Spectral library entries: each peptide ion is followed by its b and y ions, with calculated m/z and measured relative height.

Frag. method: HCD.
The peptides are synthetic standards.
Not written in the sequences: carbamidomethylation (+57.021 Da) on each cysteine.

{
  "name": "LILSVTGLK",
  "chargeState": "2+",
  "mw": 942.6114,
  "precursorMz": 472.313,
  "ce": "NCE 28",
  "mz": [147.113, 227.175, 317.218, 340.259, 359.229, 418.266, 517.334, 604.366, 717.451, 830.535],
  "height": [1, 27, 3, 1, 2, 6, 5, 26, 100, 10],
  "label": ["y1", "b2", "y3", "b3", "y7++", "y4", "y5", "y6", "y7", "y8"]
}

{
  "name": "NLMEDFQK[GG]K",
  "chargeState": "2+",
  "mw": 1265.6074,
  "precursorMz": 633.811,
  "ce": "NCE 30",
  "mz": [228.134, 359.175, 389.251, 517.309, 520.247, 576.790, 664.378, 779.405, 878.371, 908.447, 1039.488],
  "height": [54, 16, 13, 12, 16, 17, 20, 25, 10, 67, 100],
  "label": ["b2", "b3", "y2", "y3", "y7++", "y8++", "y4", "y5", "b7", "y6", "y7"]
}

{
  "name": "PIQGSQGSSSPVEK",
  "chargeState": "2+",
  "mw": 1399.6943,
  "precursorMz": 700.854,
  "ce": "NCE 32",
  "mz": [147.113, 211.144, 276.155, 339.203, 375.224, 396.224, 472.277, 483.256, 559.309, 595.786, 611.315, 646.341, 652.328, 668.336, 733.373, 755.368, 790.394, 842.400, 918.453, 929.432, 1005.485, 1026.485, 1062.506, 1125.553, 1190.565, 1254.596, 1303.649],
  "height": [20, 57, 25, 54, 5, 10, 64, 6, 20, 27, 8, 21, 10, 3, 19, 4, 66, 3, 17, 8, 26, 2, 100, 6, 60, 4, 11],
  "label": ["y1", "b2", "y2", "b3", "y3", "b4", "y4", "b5", "y5", "y12++", "b6", "y6", "y13++", "b7", "y7", "b8", "y8", "b9", "y9", "b10", "y10", "b11", "y11", "b12", "y12", "b13", "y13"]
}

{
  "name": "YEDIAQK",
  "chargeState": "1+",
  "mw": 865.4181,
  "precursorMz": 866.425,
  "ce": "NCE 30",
  "mz": [147.113, 275.171, 293.113, 346.208, 408.140, 459.293, 521.224, 574.320, 592.261],
  "height": [13, 35, 17, 77, 100, 38, 31, 28, 25],
  "label": ["y1", "y2", "b2", "y3", "b3", "y4", "b4", "y5", "b5"]
}

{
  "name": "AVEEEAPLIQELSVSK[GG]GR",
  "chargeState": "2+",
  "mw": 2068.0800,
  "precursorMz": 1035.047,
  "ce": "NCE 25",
  "mz": [171.113, 175.119, 232.140, 300.155, 429.198, 474.278, 558.241, 561.310, 629.278, 660.379, 720.912, 726.330, 747.411, 756.431, 820.952, 839.415, 860.495, 885.473, 949.995, 952.499, 989.537, 1080.557, 1117.596, 1209.600, 1230.680, 1322.684, 1343.764, 1409.716, 1440.817, 1511.854, 1640.897, 1769.939],
  "height": [5, 2, 9, 6, 11, 6, 23, 29, 43, 9, 34, 4, 25, 13, 3, 12, 14, 4, 9, 17, 18, 5, 53, 4, 19, 4, 4, 2, 100, 15, 4, 2],
  "label": ["b2", "y1", "y2", "b3", "b4", "y3", "b5", "y4", "b6", "y5", "y12++", "b7", "y6", "y13++", "y14++", "b8", "y7", "y15++", "y16++", "b9", "y8", "b10", "y9", "b11", "y10", "b12", "y11", "b13", "y12", "y13", "y14", "y15"]
}

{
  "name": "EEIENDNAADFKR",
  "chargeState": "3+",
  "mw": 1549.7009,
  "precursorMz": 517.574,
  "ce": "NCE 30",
  "mz": [175.119, 225.645, 259.092, 303.214, 318.677, 372.177, 411.217, 450.282, 468.730, 525.752, 565.309, 590.273, 636.346, 646.815, 707.383, 711.336, 821.426, 936.453, 1050.496, 1179.539],
  "height": [17, 5, 31, 6, 6, 2, 21, 21, 29, 91, 27, 100, 43, 47, 25, 5, 16, 11, 10, 3],
  "label": ["y1", "y3++", "b2", "y2", "y5++", "b3", "y7++", "y3", "y8++", "y9++", "y4", "y10++", "y5", "y11++", "y6", "y12++", "y7", "y8", "y9", "y10"]
}

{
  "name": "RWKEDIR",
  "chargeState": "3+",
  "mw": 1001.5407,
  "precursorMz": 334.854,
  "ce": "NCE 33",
  "mz": [175.119, 288.203, 300.666, 343.188, 403.230, 471.283, 532.273, 660.367],
  "height": [34, 100, 5, 23, 20, 11, 15, 4],
  "label": ["y1", "y2", "b4++", "b2", "y3", "b3", "y4", "y5"]
}

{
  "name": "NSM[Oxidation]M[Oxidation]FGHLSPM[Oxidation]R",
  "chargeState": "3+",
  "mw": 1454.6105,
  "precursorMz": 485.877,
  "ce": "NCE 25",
  "mz": [175.119, 202.082, 210.107, 349.118, 378.695, 407.205, 419.155, 419.207, 480.740, 506.239, 554.257, 619.323, 627.775, 671.291, 756.382, 813.404, 837.302],
  "height": [5, 19, 1, 6, 10, 19, 6, 26, 29, 39, 82, 25, 100, 65, 3, 4, 3],
  "label": ["y1", "b2", "y3++", "b3", "y6++", "y7++", "b7++", "y3", "y8++", "y4", "y9++", "y5", "y10++", "y11++", "y6", "y7", "b7"]
}

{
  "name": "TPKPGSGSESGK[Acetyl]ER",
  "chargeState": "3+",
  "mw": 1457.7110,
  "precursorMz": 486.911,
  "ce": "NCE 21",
  "mz": [175.119, 199.108, 266.148, 304.162, 309.664, 313.169, 327.203, 356.685, 374.185, 417.701, 421.206, 446.212, 464.722, 474.267, 493.233, 531.289, 566.765, 568.309, 578.286, 618.321, 625.330, 630.813, 642.807, 679.339, 712.362, 747.363, 841.405, 928.437],
  "height": [4, 5, 9, 14, 42, 1, 4, 18, 7, 8, 71, 1, 36, 10, 3, 62, 5, 6, 3, 100, 12, 10, 1, 12, 18, 18, 19, 2],
  "label": ["y1", "b2", "y4++", "y2", "y5++", "b7++", "b3", "b8++", "y6++", "y7++", "b9++", "y8++", "b10++", "y3", "b11++", "y4", "y11++", "b6", "b12++", "y5", "b7", "y12++", "b13++", "y13++", "b8", "y6", "b9", "b10"]
}

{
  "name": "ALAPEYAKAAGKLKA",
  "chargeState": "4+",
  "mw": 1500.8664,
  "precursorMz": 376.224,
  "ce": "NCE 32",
  "mz": [185.128, 218.150, 256.166, 258.679, 294.197, 329.716, 331.234, 340.878, 393.763, 416.243, 429.282, 439.922, 459.329, 510.814, 516.350, 575.335, 586.327, 587.388, 623.861, 658.425, 786.520, 857.557, 915.493, 1020.620, 1149.663],
  "height": [53, 38, 3, 3, 10, 11, 13, 3, 17, 100, 12, 4, 4, 36, 23, 40, 2, 32, 32, 37, 14, 9, 3, 6, 2],
  "label": ["b2", "y2", "b3", "y5++", "y6++", "y7++", "y3", "y10+++", "y8++", "y12+++", "y9++", "y13+++", "y4", "y10++", "y5", "y11++", "b12++", "y6", "y12++", "y7", "y8", "y9", "b9", "y10", "y11"]
}

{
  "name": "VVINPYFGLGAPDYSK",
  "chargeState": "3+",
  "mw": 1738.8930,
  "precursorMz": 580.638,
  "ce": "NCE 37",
  "mz": [147.113, 199.108, 199.144, 234.145, 305.148, 312.228, 397.208, 426.271, 512.235, 523.324, 609.288, 680.325, 686.387, 737.346, 833.456, 850.430, 890.477, 907.452, 1054.520],
  "height": [8, 7, 57, 10, 40, 15, 24, 36, 16, 26, 100, 11, 18, 65, 6, 9, 20, 32, 15],
  "label": ["y1", "y3++", "b2", "y2", "y5++", "b3", "y3", "b4", "y4", "b5", "y5", "y6", "b6", "y7", "b7", "y8", "b8", "y9", "y10"]
}

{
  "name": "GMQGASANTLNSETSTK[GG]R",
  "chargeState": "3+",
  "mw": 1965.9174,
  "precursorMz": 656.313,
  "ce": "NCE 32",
  "mz": [175.119, 189.069, 317.128, 353.696, 417.257, 445.186, 461.733, 518.305, 518.755, 532.218, 575.297, 605.337, 625.820, 682.842, 706.384, 717.298, 718.360, 761.876, 797.395, 818.346, 825.906, 835.427, 889.935, 922.459, 1036.502, 1149.586, 1250.634, 1364.676, 1435.714, 1522.746],
  "height": [12, 19, 11, 2, 7, 5, 3, 12, 3, 2, 3, 33, 3, 3, 67, 2, 3, 4, 2, 3, 7, 33, 3, 62, 100, 29, 15, 9, 2, 2],
  "label": ["y1", "b2", "b3", "y5++", "y2", "b5", "y7++", "y3", "y8++", "b6", "y9++", "y4", "y10++", "y11++", "y5", "b8", "y12++", "y13++", "y14++", "b9", "y15++", "y6", "y16++", "y7", "y8", "y9", "y10", "y11", "y12", "y13"]
}

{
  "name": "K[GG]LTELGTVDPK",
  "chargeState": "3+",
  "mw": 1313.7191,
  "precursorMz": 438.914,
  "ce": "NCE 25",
  "mz": [147.113, 244.166, 356.229, 359.193, 429.240, 457.277, 458.261, 559.309, 586.320, 616.330, 699.404, 729.414, 756.425, 857.473, 858.457],
  "height": [15, 100, 12, 5, 4, 10, 15, 13, 57, 51, 14, 8, 8, 4, 3],
  "label": ["y1", "y2", "b2", "y3", "b7++", "b3", "y4", "y5", "b4", "y6", "b5", "y7", "b6", "b7", "y8"]
}

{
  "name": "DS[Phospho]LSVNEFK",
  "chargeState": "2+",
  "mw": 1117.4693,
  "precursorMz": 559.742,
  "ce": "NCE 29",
  "mz": [147.113, 283.033, 294.181, 362.187, 423.224, 537.267, 636.335, 723.367, 836.451],
  "height": [8, 4, 18, 1, 4, 21, 25, 100, 7],
  "label": ["y1", "b2", "y2", "y6++", "y3", "y4", "y5", "y6", "y7"]
}